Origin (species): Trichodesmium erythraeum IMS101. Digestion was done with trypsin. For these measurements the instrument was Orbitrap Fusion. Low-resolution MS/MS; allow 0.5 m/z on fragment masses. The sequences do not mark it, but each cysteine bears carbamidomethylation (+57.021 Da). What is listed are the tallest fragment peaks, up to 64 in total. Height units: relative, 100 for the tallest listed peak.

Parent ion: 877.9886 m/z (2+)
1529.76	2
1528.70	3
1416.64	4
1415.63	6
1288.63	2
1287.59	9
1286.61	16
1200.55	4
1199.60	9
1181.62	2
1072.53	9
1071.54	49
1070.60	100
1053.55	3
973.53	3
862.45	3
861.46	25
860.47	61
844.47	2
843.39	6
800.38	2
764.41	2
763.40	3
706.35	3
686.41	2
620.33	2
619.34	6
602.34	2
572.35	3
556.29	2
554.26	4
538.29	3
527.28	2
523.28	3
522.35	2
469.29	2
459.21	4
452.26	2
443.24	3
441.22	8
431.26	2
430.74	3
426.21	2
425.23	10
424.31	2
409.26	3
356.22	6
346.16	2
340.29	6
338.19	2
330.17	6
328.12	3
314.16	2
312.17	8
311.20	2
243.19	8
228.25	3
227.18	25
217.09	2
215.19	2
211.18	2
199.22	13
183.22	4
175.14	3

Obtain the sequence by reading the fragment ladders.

Precursor record: m/z 877.9886 | charge 2+ | neutral mass 1753.963 Da.

y series, C-terminal residue first, counted from water plus a proton (19.018):
y1 175.14: +156.12 = R
y2 338.19: +163.05 = Y
y3 409.26: +71.07 = A
y4 522.35: +113.09 = L/I
y5 619.34: +96.99 = P
y6 706.35: +87.01 = S
y7 763.40: +57.05 = G
y8 860.47: +97.07 = P
y9 973.53: +113.06 = L/I
y10 1070.60: +97.07 = P
y11 1199.60: +129.00 = E
y12 1286.61: +87.01 = S
y13 1415.63: +129.02 = E
y14 1528.70: +113.07 = L/I
Intact peptide (MH+) less the final y ion: 226.27 = tentatively E + P, or L/I + L/I, order unknown

The b ions, taken from the N-terminus, build up from a proton (1.007):
b2 227.18: +226.17 = tentatively E + P, or L/I + L/I, order unknown
b3 340.29: +113.11 = L/I
b4 469.29: +129.00 = E
b5 556.29: +87.00 = S

That gives <226.17>LESEPLPGSPLAYR; these steps do not settle the rest. L stands for leucine or isoleucine, which have the same mass.

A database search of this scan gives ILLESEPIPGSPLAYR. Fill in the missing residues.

IL accounts for the 226.17 gap (calc. 226.168).
The whole peptide comes to 1753.961 Da, against 1753.963 measured.

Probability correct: 0.99
Assignments:
| m/z | ion |
|---|---|
| 175.14 | y1 |
| 338.19 | y2 |
| 409.26 | y3 |
| 522.35 | y4 |
| 619.34 | y5 |
| 706.35 | y6 |
| 763.40 | y7 |
| 860.47 | y8 |
| 430.74 | y8²⁺ |
| 973.53 | y9 |
| 1070.60 | y10 |
| 1199.60 | y11 |
| 1286.61 | y12 |
| 1415.63 | y13 |
| 1528.70 | y14 |
| 227.18 | b2 |
| 340.29 | b3 |
| 469.29 | b4 |
| 556.29 | b5 |
| 602.34 | y5-NH3 |
| 843.39 | y8-NH3 |
| 1053.55 | y10-NH3 |
| 1181.62 | y11-H2O |
| 538.29 | b5-H2O |
| 199.22 | a2 |
| 312.17 | a3 |
| 441.22 | a4 |
| 620.33 | y5 M+1 |
| 844.47 | y8-NH3 M+1 |
| 861.46 | y8 M+1 |
| 1071.54 | y10 M+1 |
| 1200.55 | y11 M+1 |
| 1287.59 | y12 M+1 |
| 1416.64 | y13 M+1 |
| 1529.76 | y14 M+1 |